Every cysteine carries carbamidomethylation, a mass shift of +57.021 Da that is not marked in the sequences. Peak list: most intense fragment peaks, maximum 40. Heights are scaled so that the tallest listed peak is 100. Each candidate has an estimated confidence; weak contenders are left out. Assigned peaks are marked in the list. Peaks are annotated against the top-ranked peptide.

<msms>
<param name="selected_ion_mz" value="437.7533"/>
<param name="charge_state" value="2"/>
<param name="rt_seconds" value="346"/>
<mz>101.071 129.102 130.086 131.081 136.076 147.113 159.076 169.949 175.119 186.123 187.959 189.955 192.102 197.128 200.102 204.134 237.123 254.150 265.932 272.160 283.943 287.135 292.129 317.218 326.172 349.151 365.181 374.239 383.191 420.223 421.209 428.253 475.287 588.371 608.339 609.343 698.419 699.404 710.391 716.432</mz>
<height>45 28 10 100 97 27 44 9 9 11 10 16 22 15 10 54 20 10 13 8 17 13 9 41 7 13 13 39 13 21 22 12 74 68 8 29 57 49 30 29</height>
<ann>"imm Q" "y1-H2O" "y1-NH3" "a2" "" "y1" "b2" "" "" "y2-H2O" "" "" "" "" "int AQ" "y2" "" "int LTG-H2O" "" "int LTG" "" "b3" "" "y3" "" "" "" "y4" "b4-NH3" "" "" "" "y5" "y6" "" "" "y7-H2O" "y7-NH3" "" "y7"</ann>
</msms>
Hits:
1. SAQLTGLGK (99%)
PTMs: none
Calculated mass: 873.4920 Da
Mass error: +0.1 ppm
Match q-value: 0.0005

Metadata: Protease for the digest: trypsin. Instrument used: Orbitrap Fusion Lumos.